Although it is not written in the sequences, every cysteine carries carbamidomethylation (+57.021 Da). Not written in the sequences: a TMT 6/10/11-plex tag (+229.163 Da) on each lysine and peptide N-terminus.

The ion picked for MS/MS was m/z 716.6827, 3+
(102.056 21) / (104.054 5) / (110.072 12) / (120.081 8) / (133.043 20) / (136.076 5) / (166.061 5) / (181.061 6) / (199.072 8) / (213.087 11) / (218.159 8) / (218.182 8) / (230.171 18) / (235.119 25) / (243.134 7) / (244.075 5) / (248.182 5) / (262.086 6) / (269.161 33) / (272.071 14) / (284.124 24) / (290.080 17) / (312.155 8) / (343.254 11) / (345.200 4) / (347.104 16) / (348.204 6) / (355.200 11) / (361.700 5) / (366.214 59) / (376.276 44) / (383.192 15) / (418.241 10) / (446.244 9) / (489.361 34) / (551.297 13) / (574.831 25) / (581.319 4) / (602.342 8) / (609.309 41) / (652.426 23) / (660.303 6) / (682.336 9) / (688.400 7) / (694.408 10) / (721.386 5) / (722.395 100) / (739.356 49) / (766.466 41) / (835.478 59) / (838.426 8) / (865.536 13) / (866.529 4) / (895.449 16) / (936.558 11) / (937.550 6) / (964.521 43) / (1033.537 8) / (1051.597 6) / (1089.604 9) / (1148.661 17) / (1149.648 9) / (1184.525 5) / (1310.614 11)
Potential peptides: {"DTYIIECEGVGMANPHL": "secure"}
PTMs: only the fixed ones
Monoisotopic mass: 2147.0230 Da
Matched intensity: 60%
Backbone bonds with an ion: 13 of 16
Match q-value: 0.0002
Protein match: RNA 3'-terminal phosphate cyclase (Rtca, A0A8I6AF49)
Residues: 350-366
Taxon: Rattus norvegicus
Fragment assignments: immonium E = 102.06; immonium M = 104.05; immonium H = 110.07; immonium C(cam) = 133.04; immonium Y = 136.08; tag ion = 230.17; PH internal = 235.12; IE internal = 243.13; EC-CO internal = 262.09; y2+ = 269.16; EC-H2O internal = 272.07; EC internal = 290.08; b1+ = 345.20; CEG internal = 347.10; y3-H2O+ = 348.20; y3+ = 366.21; b2+ = 446.24; y5+ = 551.30; a3+ = 581.32; b3+ = 609.31; y6+ = 682.34; b4+ = 722.40; y7+ = 739.36; b5+ = 835.48; y8+ = 838.43; y9+ = 895.45; b6+ = 964.52; y11+ = 1184.53; b9+ = 1310.61

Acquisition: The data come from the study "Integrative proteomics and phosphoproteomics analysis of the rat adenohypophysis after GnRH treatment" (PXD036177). The biological material was derived from Rattus norvegicus. Sample details: material: adenohypophysis; multiplexed conditions: negative control and GnRH (gonadorelin) treated. The protease here was trypsin. The mass spectrometer used was Q Exactive HF, with HCD as the fragmentation method.